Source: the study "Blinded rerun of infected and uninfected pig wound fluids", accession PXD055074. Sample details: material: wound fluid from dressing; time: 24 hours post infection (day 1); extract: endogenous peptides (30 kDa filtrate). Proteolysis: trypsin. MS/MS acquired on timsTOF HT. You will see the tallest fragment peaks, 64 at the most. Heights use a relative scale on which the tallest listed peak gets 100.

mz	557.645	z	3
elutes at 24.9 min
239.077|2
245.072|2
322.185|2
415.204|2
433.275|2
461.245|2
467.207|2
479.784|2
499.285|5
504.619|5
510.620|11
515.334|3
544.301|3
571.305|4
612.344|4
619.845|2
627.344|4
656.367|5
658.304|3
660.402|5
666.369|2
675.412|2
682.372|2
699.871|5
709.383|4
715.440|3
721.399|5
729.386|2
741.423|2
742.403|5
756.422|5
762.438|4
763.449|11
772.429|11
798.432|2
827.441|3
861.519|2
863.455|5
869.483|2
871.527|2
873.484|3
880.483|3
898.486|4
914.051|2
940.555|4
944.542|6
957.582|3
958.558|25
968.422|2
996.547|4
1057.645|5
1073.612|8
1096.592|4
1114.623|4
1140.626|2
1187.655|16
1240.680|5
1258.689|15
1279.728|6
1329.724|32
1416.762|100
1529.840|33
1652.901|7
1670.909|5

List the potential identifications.
[Acetyl]-VLSAADKANVKAAWGK
Reliability: 0.95

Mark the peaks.
322.185 (y6-NH3++), 461.245 (y4), 510.620 (y15+++), 656.367 (y13-H2O++), 699.871 (y14-H2O++), 709.383 (b7-H2O), 756.422 (y15-H2O++), 798.432 (b8), 873.484 (y8), 944.542 (y9), 1187.655 (y11), 1240.680 (y12-H2O), 1258.689 (y12), 1329.724 (y13), 1416.762 (y14), 1529.840 (y15), 1670.909 (p)